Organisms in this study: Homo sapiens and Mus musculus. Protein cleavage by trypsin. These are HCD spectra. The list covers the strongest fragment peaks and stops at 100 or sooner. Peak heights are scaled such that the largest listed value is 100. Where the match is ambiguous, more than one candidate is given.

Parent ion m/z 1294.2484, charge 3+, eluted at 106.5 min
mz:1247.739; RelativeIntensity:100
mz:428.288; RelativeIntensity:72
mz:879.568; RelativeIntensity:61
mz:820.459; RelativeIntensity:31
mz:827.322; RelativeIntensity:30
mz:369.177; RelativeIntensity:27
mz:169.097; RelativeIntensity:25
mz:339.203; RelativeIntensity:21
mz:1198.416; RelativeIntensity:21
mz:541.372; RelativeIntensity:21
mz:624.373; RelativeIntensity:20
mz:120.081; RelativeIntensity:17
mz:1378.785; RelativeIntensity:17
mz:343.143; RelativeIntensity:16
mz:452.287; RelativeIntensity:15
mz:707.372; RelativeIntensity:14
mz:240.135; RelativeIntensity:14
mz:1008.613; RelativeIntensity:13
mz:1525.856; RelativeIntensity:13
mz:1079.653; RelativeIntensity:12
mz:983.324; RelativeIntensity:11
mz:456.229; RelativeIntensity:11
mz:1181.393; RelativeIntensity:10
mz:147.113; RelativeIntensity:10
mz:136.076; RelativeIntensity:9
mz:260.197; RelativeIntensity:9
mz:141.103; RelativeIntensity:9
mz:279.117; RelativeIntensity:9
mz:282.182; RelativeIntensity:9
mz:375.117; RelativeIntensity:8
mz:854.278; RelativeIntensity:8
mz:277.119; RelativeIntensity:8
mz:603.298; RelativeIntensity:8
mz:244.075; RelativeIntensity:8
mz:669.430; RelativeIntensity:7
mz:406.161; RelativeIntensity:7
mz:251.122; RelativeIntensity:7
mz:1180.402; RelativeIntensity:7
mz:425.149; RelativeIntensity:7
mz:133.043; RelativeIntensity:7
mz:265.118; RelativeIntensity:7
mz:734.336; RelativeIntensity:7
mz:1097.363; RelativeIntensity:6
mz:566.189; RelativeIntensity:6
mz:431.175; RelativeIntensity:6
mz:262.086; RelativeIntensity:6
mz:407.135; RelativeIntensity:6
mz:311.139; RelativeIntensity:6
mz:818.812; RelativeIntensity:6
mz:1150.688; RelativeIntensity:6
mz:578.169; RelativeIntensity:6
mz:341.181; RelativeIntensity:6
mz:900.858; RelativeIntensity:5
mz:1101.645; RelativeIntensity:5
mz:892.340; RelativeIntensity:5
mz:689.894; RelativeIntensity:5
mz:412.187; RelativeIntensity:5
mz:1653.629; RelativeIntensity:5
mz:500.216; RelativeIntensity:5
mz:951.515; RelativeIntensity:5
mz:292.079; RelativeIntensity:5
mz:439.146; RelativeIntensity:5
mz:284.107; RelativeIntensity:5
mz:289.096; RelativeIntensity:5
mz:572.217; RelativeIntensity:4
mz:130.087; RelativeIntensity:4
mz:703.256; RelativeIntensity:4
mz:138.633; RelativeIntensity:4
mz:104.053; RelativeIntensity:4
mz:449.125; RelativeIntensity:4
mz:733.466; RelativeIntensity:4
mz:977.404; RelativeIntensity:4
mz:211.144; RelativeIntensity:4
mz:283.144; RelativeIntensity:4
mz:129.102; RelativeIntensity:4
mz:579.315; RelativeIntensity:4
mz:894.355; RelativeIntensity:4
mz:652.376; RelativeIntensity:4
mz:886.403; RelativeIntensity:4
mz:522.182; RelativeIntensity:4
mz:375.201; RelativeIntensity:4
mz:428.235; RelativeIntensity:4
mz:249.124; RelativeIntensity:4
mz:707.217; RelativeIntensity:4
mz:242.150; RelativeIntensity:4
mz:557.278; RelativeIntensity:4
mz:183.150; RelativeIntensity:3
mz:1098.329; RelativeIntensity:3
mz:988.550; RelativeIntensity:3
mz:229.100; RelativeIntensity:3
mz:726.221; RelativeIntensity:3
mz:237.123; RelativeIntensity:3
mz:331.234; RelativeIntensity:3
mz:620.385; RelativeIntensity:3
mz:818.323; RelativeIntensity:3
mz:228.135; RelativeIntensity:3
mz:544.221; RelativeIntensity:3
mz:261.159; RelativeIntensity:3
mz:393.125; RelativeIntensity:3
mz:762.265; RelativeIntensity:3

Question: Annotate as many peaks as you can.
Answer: 147.113 (y1) | 260.197 (y2) | 331.234 (y3) | 428.288 (y4) | 541.372 (y5) | 669.430 (y6) | 879.568 (y8) | 1008.613 (y9) | 1079.653 (y10) | 1150.688 (y11) | 1247.739 (y12) | 624.373 (y12^2) | 1378.785 (y13) | 689.894 (y13^2) | 1525.856 (y14) | 277.119 (b2) | 406.161 (b3) | 566.189 (b4) | 726.221 (b5) | 854.278 (b6) | 983.324 (b7) | 1097.363 (b8) | 1198.416 (b9) | 1653.629 (b13) | 129.102 (y1-H2O) | 130.087 (y1-NH3) | 1180.402 (b9-H2O) | 1181.393 (b9-NH3) | 249.124 (a2) | 141.103 (PA-CO internal) | 169.097 (PA internal) | 183.150 (PL-CO internal) | 211.144 (PL internal) | 228.135 (NI internal) | 229.100 (PM internal) | 237.123 (TY-CO internal) | 240.135 (PAA internal) | 242.150 (LQ internal) | 244.075 (C[Carbamidomethyl]T-H2O internal) | 251.122 (FM-CO internal) | 261.159 (IF internal) | 262.086 (C[Carbamidomethyl]T internal) | 265.118 (TY internal) | 279.117 (FM internal) | 282.182 (LPA internal) | 283.144 (YF-CO internal) | 289.096 (C[Carbamidomethyl]Q internal) | 292.079 (MC[Carbamidomethyl] internal) | 311.139 (YF internal) | 339.203 (PLQ internal) | 343.143 (PMN internal) | 369.177 (PAAE internal) | 375.117 (MC[Carbamidomethyl]T-H2O internal) | 375.201 (NIF internal) | 393.125 (MC[Carbamidomethyl]T internal) | 412.187 (TYF internal) | 425.149 (C[Carbamidomethyl]TY internal) | 439.146 (FMC[Carbamidomethyl] internal) | 449.125 (C[Carbamidomethyl]C[Carbamidomethyl]Q internal) | 452.287 (PLQL internal) | 456.229 (PMNI internal) | 572.217 (C[Carbamidomethyl]TYF internal) | 578.169 (EC[Carbamidomethyl]C[Carbamidomethyl]Q internal) | 579.315 (PAAEPL internal) | 603.298 (PMNIF internal) | 734.336 (PMNIFM internal) | 104.053 (immonium M) | 120.081 (immonium F) | 133.043 (immonium C(cam)) | 136.076 (immonium Y)

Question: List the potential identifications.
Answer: FEEC[Carbamidomethyl]C[Carbamidomethyl]QENTPMNIFMC[Carbamidomethyl]TYFMPAAEPLQLPAIK, 99%

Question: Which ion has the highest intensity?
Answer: Ion: y12. m/z: 1247.739. Corresponds to the last 12 residues (PAAEPLQLPAIK), charge 1+.

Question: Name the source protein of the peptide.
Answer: Vitamin D-binding protein (Gc, P21614, Mus musculus), residues 296 to 327.